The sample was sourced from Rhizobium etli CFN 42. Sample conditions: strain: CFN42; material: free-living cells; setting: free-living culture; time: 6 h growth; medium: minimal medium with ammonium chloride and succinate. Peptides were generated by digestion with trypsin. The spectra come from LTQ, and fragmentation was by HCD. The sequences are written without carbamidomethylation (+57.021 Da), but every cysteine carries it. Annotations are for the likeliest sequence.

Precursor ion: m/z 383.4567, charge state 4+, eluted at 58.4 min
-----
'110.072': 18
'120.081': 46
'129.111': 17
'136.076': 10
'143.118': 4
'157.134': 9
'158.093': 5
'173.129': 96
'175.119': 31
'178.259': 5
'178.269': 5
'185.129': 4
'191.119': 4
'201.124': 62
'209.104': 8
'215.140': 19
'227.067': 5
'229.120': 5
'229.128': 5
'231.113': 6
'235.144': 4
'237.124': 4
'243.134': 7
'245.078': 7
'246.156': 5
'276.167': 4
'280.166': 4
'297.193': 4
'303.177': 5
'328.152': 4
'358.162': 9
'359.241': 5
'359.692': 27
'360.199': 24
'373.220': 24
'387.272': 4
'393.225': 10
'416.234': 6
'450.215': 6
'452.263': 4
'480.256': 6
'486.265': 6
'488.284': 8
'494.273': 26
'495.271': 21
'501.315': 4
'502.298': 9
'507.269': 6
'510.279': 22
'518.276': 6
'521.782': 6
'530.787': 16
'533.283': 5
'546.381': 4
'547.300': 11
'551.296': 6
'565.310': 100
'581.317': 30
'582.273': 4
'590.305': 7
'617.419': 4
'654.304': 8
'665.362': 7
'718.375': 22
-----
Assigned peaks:
m/z 110.07: H immonium
m/z 158.09: y(1)-17
m/z 175.12: y(1)
m/z 215.14: a(2)
m/z 243.13: b(2)
m/z 276.17: y(2)
m/z 358.16: b(3)
m/z 359.69: y(6)^2
m/z 373.22: y(3)
m/z 416.23: y(7)^2
m/z 486.27: y(9)-18^2
m/z 495.27: y(9)^2
m/z 510.28: y(4)
m/z 521.78: y(10)-18^2
m/z 530.79: y(10)^2
m/z 581.32: y(5)
m/z 718.38: y(6)
First choice: LEDIAGTIHAHPTR
Probability correct: 99%
PTMs: none
Elemental formula: C66H107N21O21
Explained intensity: 31%
Bond coverage: 11 of 13
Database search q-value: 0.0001
Source protein: Dihydrolipoyl dehydrogenase (lpdAc, Q2K1B8)
Protein's organism: Rhizobium etli
Order taken from the database: L1-E2, G6-T7